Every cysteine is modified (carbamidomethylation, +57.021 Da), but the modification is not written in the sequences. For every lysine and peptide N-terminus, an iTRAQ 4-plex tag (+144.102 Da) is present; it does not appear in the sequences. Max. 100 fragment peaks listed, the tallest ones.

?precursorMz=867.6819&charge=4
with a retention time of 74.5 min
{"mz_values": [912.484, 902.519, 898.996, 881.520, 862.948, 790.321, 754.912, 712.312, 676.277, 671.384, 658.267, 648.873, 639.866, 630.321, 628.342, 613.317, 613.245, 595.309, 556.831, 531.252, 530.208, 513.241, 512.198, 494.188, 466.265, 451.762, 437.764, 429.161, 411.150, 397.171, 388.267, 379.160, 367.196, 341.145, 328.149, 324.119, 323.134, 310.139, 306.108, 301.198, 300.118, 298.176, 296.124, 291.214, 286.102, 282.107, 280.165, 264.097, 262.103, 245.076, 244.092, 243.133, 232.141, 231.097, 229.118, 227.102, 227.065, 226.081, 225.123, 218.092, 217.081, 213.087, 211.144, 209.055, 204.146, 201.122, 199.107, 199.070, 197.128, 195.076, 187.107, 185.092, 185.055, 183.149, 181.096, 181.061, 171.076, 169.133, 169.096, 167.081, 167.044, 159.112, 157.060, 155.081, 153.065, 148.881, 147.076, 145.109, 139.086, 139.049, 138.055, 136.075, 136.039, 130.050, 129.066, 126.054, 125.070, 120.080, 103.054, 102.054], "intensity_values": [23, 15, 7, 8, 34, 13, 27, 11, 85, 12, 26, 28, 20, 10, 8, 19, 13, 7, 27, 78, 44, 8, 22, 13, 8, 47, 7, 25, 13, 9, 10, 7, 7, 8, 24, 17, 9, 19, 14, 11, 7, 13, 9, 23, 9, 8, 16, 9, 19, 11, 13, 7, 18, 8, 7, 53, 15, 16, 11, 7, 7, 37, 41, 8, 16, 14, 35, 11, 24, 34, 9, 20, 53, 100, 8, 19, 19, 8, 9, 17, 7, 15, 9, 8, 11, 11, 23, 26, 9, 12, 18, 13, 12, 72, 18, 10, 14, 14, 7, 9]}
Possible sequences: {"SPSDVKPLPSPDTDVPLSSVEIENPETSDQ": "very likely, 90%"}
Mods: only the fixed ones
Elemental formula: C143[13C]6H239N35[15N]2O57
Theoretical neutral mass: 3466.7083 Da
Mass error: -2.8 ppm
Cleavages seen: 13 of 29
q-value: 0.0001
Order taken from the database: P2-D4, P7-L8, P9-S10, P11-D12, T13-D14, P16-E23, P25-S28
Fragment matches:
m/z 147.076: y1
m/z 262.103: y2
m/z 676.277: y6
m/z 790.321: y7
m/z 232.141: b1
m/z 531.252: b4
m/z 630.321: b5
m/z 902.519: b6
m/z 451.762: b6 2+
m/z 556.831: b8 2+
m/z 648.873: b10 2+
m/z 754.912: b12 2+
m/z 862.948: b14 2+
m/z 912.484: b15 2+
m/z 129.066: y1-H2O
m/z 130.050: y1-NH3
m/z 244.092: y2-H2O
m/z 245.076: y2-NH3
m/z 658.267: y6-H2O
m/z 513.241: b4-H2O
m/z 639.866: b10-H2O 2+
m/z 204.146: a1
m/z 301.198: a2
m/z 280.165: internal LPS-H2O
m/z 282.107: internal PSD-H2O
m/z 298.176: internal LPS
m/z 300.118: internal PSD
m/z 310.139: internal PET-H2O
m/z 323.134: internal ENP-H2O
m/z 328.149: internal PET
m/z 341.145: internal ENP
m/z 397.171: internal PSPD
m/z 429.161: internal PDTD
m/z 530.208: internal PETSD
m/z 613.245: internal PSPDTD
m/z 613.317: internal PLSSVE
m/z 671.384: internal PSDVK
m/z 102.054: immonium E
m/z 145.109: intact tag

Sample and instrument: Biological source: Homo sapiens. The study examines the proteomic basis of intracranial aneurysm formation, rupture and subsequent cerebral vasospasm. Pooled brain vessel tissue and serum from three patient subgroups with intracranial aneurysm and a control group without cerebrovascular disorder were compared by iTRAQ labelling, with each run holding all four groups. Sample details: material: brain vessel tissue; groups in itraq mix: control and three intracranial aneurysm subgroups (pooled). Protease used: trypsin. The instrument was LTQ Orbitrap, and the fragmentation method was HCD.